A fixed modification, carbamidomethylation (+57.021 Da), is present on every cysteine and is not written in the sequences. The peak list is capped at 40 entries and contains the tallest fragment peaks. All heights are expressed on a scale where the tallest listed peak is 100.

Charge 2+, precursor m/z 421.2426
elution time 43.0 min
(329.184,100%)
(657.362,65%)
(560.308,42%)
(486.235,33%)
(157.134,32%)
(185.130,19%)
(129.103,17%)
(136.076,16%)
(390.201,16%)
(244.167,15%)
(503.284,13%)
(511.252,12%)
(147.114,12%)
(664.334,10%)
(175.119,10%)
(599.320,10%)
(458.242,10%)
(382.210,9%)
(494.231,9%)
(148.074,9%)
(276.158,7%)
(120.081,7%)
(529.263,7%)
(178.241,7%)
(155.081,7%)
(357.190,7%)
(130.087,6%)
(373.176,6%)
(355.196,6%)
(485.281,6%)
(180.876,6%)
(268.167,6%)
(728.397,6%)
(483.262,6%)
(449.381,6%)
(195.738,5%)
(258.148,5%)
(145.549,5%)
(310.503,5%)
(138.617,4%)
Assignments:
- 147.114: y1 +K
- 276.158: y2 +E
- 390.201: y3 +N
- 503.284: y4 +L
- 560.308: y5 +G
- 657.362: y6 +P
- 329.184: y6++
- 728.397: y7 +A
- 185.130: b2 +IA
- 129.103: y1-H2O
- 130.087: y1-NH3
- 258.148: y2-H2O
- 373.176: y3-NH3
- 157.134: a2
- 155.081: int. PG
- 268.167: int. PGL
- 382.210: int. PGLN
- 511.252: int. PGLNE
Candidate: IAPGLNEK
Probability: 99%
Modified residues: none
Error: +0.2 ppm
Source protein: Mitochondrial Ribosomal Protein, Small (mrps-30, O61818)
Protein positions: 504-511
Organism: Caenorhabditis elegans
Precursor neutral mass: 840.471 Da
Residues whose order the peaks leave open: none

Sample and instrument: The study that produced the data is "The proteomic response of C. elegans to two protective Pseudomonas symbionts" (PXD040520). Taxon: Caenorhabditis elegans. Sample conditions: material: whole body; genotype: wild type; treatment: Pseudomonas lurida MYb11; time: 12 h post L4 (young adult); medium: peptone-free medium plates. The peptides result from digestion with trypsin. Instrument = Orbitrap Fusion Lumos; fragmentation = HCD.